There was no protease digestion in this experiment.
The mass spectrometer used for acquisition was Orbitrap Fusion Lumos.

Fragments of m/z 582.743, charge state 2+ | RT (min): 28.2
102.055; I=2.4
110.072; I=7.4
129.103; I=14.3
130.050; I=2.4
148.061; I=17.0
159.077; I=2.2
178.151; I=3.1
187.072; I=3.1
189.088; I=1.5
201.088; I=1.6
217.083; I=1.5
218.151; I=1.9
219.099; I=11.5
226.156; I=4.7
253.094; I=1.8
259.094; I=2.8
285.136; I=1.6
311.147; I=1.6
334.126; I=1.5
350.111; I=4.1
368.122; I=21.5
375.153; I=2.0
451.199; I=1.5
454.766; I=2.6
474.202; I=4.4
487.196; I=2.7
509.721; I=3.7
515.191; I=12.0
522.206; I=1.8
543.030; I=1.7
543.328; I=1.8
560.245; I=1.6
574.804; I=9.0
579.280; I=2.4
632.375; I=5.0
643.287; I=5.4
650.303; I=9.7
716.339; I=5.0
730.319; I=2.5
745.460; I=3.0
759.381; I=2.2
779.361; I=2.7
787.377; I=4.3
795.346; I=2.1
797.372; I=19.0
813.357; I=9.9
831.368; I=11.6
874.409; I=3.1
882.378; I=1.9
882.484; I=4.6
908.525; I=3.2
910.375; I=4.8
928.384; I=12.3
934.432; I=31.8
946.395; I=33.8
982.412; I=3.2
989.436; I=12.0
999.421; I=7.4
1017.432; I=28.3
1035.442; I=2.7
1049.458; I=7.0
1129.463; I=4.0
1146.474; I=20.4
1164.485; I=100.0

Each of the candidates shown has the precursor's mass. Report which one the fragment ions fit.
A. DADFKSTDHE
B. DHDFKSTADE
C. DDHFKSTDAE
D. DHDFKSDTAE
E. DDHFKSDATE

Choice C (DDHFKSTDAE). Matched b and y ion counts: 4 for A, 13 for B, 15 for C, 13 for D and 11 for E.

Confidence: 0.99
Explained peaks:
m/z 102.06: imm. E
m/z 110.07: imm. H
m/z 130.05: y1-H2O
m/z 148.06: y1
m/z 159.08: int. DA-CO
m/z 187.07: int. DA
m/z 189.09: int. ST
m/z 201.09: y2-H2O
m/z 217.08: int. TD
m/z 219.10: y2
m/z 253.09: int. DH
m/z 285.14: int. HF
m/z 334.13: y3
m/z 350.11: b3-H2O
m/z 368.12: b3
m/z 375.15: int. STDA
m/z 487.20: a4
m/z 515.19: b4
m/z 522.21: y5
m/z 643.29: b5
m/z 650.30: y6
m/z 730.32: b6
m/z 779.36: y7-H2O
m/z 797.37: y7
m/z 813.36: b7-H2O
m/z 831.37: b7
m/z 928.38: b8-H2O
m/z 934.43: y8
m/z 946.40: b8
m/z 989.44: a9
m/z 999.42: b9-H2O
m/z 1017.43: b9
m/z 1049.46: y9
m/z 1164.49: prec